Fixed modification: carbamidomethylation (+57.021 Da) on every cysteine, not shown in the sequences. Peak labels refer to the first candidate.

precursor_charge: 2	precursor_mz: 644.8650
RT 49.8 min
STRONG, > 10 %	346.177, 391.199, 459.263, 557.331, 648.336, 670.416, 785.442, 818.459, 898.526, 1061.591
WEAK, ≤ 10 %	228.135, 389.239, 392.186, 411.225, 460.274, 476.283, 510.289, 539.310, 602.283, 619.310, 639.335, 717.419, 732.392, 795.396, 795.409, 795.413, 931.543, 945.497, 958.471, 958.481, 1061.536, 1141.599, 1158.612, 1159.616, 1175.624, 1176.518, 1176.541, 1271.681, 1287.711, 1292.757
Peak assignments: 389.239 y3 +LEK, 460.274 y4 +A, 557.331 y5 +P, 670.416 y6 +I, 785.442 y7 +D, 898.526 y8 +L, 1061.591 y9 +Y, 1175.624 y10 +N, 228.135 b2 +LN, 391.199 b3 +Y, 619.310 b5 +LD, 732.392 b6 +I, 1158.612 y10-NH3, 602.283 b5-NH3, 392.186 int(YLD), 411.225 int(PALE), 1159.616 y10-NH3 iso1
Assignment: LNYLDIPALEK
Confidence: very high
Formula: C60H97N13O18
Error: +6.2 ppm
Intensity explained: 73%
Neutral mass: 1287.715 Da
Stretches of unproven order: L9-K11
Looks chimeric with: ISMYFPEFAGK (2+, m/z 645.32): 648.336 y6, 795.409 y7, 958.471 y8, 1176.541 y10

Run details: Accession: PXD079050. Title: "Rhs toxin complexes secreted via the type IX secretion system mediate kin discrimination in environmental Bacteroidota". The sample was sourced from Chryseobacterium nematophagum. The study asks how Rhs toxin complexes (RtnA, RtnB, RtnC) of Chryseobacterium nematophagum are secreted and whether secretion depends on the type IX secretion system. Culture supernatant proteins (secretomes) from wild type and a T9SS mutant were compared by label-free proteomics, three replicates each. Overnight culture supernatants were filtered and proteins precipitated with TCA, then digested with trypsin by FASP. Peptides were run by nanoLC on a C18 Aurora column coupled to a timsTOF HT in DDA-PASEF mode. Experimental condition: material: culture supernatant (secreted proteins); time: overnight culture; extract: TCA precipitation. Protease: trypsin. Measured on timsTOF HT.